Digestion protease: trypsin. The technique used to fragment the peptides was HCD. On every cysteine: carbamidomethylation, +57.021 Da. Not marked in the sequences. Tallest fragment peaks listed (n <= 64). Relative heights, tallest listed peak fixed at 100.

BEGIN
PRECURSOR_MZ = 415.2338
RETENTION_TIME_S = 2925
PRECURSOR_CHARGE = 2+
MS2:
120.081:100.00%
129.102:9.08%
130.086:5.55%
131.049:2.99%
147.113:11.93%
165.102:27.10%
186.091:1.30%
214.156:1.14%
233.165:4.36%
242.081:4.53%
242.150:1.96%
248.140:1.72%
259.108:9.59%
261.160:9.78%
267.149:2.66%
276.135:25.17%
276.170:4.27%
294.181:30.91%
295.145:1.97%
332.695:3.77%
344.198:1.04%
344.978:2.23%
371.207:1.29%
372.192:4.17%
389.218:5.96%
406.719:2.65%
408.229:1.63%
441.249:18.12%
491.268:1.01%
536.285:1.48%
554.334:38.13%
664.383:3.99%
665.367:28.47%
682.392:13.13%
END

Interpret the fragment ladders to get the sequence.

The uncharged mass of the precursor at m/z 415.2338 (2+) is 828.453 Da.

The y series is read from the C-terminus and starts from water plus a proton (19.018):
y1 147.113: +128.095 = K
y2 294.181: +147.068 = F
y3 441.249: +147.068 = F
y4 554.334: +113.085 = L/I
y5 682.392: +128.058 = Q
From: last y ion; to: whole peptide (MH+); difference: 147.07 = F

Reading from the N-terminal end, the b series starts at a proton (1.007):
b2 276.135: +275.128 = a gap that may be F + Q, or K + M(+15.99) (this step gives no order)
b3 389.218: +113.083 = L/I
b4 536.285: +147.067 = F
Interval from the last b ion to the full peptide (MH+ less H2O): 275.16 = a gap that may be F + K (this step gives no order)

Assigned peptide FQIFFK, theoretical mass 828.453 Da. The mass differences alone cannot distinguish L from I.

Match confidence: 98%
Fragment ions:
mz,ion
120.08,immonium F
129.10,y1-H2O+
130.09,y1-NH3+
147.11,y1+
214.16,QI-CO internal
233.17,IF-CO internal
242.15,QI internal
248.14,a2+
259.11,b2-NH3+
261.16,IF internal
267.15,FF-CO internal
276.14,b2+
276.17,y2-H2O+
294.18,y2+
295.15,FF internal
371.21,b3-H2O+
372.19,b3-NH3+
389.22,b3+
406.72,precursor-NH3++
408.23,IFF internal
441.25,y3+
536.29,b4+
554.33,y4+
665.37,y5-NH3+
682.39,y5+